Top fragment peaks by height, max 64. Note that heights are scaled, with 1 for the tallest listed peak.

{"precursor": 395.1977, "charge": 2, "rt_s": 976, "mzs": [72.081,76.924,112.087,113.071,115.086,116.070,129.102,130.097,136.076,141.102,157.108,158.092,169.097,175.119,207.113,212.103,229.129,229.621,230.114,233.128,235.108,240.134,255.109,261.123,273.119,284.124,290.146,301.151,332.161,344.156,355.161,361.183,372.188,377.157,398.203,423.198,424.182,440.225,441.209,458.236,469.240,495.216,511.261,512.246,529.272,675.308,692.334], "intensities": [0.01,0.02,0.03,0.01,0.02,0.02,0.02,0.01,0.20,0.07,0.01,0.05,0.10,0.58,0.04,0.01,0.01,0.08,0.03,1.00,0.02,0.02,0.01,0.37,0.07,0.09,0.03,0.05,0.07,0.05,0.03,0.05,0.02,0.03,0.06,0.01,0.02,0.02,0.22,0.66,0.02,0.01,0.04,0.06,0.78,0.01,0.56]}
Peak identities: y1 175.119, y2 290.146, y3 361.183, y4 458.236, y4++ 229.621, y5 529.272, y6 692.334, b2 261.123, b3 332.161, y1-H2O 157.108, y1-NH3 158.092, y2-NH3 273.119, y3-NH3 344.156, y4-H2O 440.225, y4-NH3 441.209, y5-H2O 511.261, y5-NH3 512.246, y6-NH3 675.308, a2 233.128, int. AP-CO 141.102, int. AP 169.097, int. YA-CO 207.113, int. YA 235.108, int. APA 240.134, int. PAD 284.124, int. APAD 355.161, imm(R-NH3) 112.087, imm(Y) 136.076
Ranked matches: {"PYAPADR": "near certain"}
PTMs: none
Monoisotopic mass: 788.3817 Da
Precursor error: -1.1 ppm
Backbone bonds with an ion: 6 of 6

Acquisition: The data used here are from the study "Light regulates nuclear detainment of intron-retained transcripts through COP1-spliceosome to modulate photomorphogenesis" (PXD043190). Sample origin: Arabidopsis thaliana. The sample: genotype: DCS3 overexpression (HA tag); treatment: immunoprecipitation bait DCS3 (HA tag). The peptides come from proteins digested with trypsin. These are HCD spectra acquired on Orbitrap Fusion.